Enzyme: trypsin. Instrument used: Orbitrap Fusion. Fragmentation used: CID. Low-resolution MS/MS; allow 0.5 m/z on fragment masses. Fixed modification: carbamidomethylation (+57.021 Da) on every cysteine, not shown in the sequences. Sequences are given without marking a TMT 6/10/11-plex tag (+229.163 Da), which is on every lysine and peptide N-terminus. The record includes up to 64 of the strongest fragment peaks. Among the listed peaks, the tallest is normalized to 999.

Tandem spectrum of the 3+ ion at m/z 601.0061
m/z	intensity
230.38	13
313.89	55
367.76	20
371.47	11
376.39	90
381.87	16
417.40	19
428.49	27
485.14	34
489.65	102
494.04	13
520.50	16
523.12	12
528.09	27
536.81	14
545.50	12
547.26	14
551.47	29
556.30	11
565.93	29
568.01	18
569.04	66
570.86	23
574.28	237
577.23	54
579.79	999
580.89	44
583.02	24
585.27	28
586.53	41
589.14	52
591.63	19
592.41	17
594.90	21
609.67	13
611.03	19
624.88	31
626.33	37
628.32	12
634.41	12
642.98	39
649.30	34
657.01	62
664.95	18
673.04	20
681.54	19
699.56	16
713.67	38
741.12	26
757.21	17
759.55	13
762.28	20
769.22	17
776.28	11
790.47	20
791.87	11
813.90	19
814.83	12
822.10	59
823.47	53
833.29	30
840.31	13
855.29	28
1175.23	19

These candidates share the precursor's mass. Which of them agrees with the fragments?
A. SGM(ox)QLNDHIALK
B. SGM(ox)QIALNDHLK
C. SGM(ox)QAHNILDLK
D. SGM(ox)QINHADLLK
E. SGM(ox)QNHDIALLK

B, sequence SGM(ox)QIALNDHLK. Totals of matched b and y ions: 9 for A, 17 for B, 6 for C, 8 for D and 7 for E.

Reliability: 99%
Assignments:
mz,ion
579.79,b_9-18^2
489.65,y_11-18^3 or y_2
376.39,y_1
657.01,b_10^2
313.89,y_3^2
713.67,b_11^2
626.33,y_3
649.30,b_4
833.29,b_6
855.29,y_5
428.49,y_5^2